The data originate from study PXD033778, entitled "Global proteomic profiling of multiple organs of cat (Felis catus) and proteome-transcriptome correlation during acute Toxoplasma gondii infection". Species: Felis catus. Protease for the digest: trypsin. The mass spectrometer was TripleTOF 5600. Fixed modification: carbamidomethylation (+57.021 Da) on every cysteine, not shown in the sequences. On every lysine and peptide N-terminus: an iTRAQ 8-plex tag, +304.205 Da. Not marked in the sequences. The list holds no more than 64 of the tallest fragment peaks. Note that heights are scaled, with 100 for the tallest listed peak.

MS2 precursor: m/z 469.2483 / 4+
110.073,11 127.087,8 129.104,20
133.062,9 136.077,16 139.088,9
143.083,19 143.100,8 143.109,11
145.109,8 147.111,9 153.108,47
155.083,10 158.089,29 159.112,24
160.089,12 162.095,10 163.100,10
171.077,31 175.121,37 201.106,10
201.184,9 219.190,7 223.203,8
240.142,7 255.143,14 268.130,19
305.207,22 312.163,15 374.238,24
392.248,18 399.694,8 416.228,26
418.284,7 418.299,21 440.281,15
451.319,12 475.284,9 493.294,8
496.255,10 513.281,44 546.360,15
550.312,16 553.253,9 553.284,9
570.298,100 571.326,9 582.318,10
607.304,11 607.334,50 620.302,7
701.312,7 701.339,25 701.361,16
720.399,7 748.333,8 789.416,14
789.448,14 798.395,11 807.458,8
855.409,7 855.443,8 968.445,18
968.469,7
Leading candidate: STGGISVP(ox)GPMGPSGPR
Estimated confidence: 90%
Next best: STGGISVPGPM(ox)GPSGPR 5%
Positional isomers that this scan does not fully resolve.
Mods: oxidation on P8; Precursor error: -1.6 ppm; Explained intensity: 50%; Bonds covered: 13 of 16; Protein: Collagen type I alpha 1 chain (COL1A1, A0ABI7YWL3); Residues: 168-184; Protein's organism: Felis catus; Observed mass: 1872.964 Da; Order taken from the database: I5-S6, S14-P16
Peak identities (best match): 175.121 is y1 | 416.228 is y4 | 513.281 is y5 | 570.298 is y6 | 701.339 is y7 | 798.395 is y8 | 399.694 is y8²⁺ | 855.409 is y9 | 968.469 is y10 | 392.248 is b1 | 493.294 is b2 | 550.312 is b3 | 607.334 is b4 | 807.458 is b6 | 255.143 is y2-NH3 | 312.163 is y3-NH3 | 496.255 is y5-NH3 | 553.284 is y6-NH3 | 475.284 is b2-H2O | 789.448 is b6-H2O | 127.087 is int. GP-CO | 143.083 is int. P(ox)G-CO | 155.083 is int. GP | 171.077 is int. P(ox)G | 268.130 is int. P(ox)GP